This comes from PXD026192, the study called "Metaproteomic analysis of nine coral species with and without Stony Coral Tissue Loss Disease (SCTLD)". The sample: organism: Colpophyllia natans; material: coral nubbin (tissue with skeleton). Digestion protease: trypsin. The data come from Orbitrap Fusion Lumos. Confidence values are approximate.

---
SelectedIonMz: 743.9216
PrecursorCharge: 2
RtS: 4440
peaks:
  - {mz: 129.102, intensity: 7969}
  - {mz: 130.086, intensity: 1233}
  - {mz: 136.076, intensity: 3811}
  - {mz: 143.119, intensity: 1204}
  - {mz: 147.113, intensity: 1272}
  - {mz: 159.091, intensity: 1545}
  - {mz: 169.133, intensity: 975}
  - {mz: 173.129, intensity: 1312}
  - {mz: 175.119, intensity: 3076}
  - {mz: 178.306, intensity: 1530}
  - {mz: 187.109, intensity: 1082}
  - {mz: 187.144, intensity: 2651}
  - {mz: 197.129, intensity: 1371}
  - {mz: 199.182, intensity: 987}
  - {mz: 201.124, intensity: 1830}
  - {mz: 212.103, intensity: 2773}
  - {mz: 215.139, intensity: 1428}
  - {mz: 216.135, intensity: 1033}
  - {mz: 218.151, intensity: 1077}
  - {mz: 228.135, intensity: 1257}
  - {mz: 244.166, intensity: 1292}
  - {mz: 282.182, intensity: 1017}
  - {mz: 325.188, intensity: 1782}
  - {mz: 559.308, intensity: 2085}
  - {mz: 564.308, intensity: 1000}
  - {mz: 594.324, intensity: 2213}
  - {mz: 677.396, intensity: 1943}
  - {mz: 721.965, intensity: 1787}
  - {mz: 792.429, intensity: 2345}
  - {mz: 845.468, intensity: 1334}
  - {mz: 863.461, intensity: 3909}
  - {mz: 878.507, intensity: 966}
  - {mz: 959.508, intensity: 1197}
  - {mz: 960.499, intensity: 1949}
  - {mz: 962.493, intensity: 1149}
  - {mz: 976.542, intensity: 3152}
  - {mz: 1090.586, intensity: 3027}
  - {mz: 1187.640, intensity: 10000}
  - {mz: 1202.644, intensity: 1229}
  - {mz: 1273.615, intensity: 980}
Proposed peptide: VSIPNLADLIFER
Reliability: 99%
Modifications: none; Precursor mass error: +6.4 ppm; Bond coverage: 9 of 12; Neutral mass: 1485.829 Da
Peak assignments: [(173.13, "internal SI-CO"), (175.12, "y1"), (187.11, "b2"), (201.12, "internal SI"), (212.10, "internal PN"), (228.14, "internal NL"), (282.18, "b3-H2O"), (325.19, "internal IPN"), (564.31, "y4"), (594.32, "y10^2+"), (677.40, "y5"), (792.43, "y6"), (863.46, "y7"), (959.51, "y8-NH3"), (976.54, "y8"), (1090.59, "y9"), (1187.64, "y10")]